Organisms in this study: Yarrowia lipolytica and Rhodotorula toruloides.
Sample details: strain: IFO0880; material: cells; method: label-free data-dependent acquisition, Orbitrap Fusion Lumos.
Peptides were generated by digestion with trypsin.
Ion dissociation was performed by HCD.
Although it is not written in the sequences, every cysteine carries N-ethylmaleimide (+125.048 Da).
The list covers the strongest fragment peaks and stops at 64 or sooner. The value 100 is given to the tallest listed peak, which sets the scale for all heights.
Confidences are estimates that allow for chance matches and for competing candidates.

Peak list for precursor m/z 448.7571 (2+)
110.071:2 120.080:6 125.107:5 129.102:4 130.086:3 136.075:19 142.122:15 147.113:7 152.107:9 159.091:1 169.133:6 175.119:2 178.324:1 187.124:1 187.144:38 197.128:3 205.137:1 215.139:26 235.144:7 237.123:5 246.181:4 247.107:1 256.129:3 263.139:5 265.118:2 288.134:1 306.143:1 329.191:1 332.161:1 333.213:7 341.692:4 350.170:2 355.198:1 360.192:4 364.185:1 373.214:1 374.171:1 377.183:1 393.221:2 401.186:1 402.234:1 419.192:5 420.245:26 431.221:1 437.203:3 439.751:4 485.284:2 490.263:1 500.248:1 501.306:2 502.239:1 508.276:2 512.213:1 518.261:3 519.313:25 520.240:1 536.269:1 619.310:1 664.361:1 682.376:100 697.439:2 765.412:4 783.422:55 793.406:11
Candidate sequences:
- LTYVSSVK (prob. 99%)
PTMs: none
Elemental formula: C41H69N9O13
Monoisotopic mass: 895.5015 Da
Explained intensity: 79%
Bond coverage: 7 of 7
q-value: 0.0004
Measured neutral mass: 895.500 Da
Peak labels: y1-H2O = 129.102; y1-NH3 = 130.086; immonium Y = 136.075; y1 = 147.113; a2 = 187.144; b2-H2O = 197.128; b2 = 215.139; YV-CO internal = 235.144; TY-CO internal = 237.123; y2 = 246.181; TY-H2O internal = 247.107; YV internal = 263.139; TY internal = 265.118; YVS-H2O internal = 332.161; y3 = 333.213; y6^2 = 341.692; YVS internal = 350.170; b3-H2O = 360.192; TYV internal = 364.185; y4-H2O = 402.234; y4 = 420.245; YVSS internal = 437.203; prec-H2O^2 = 439.751; y5-H2O = 501.306; y5 = 519.313; y6-H2O = 664.361; y6 = 682.376; y7-H2O = 765.412; y7 = 783.422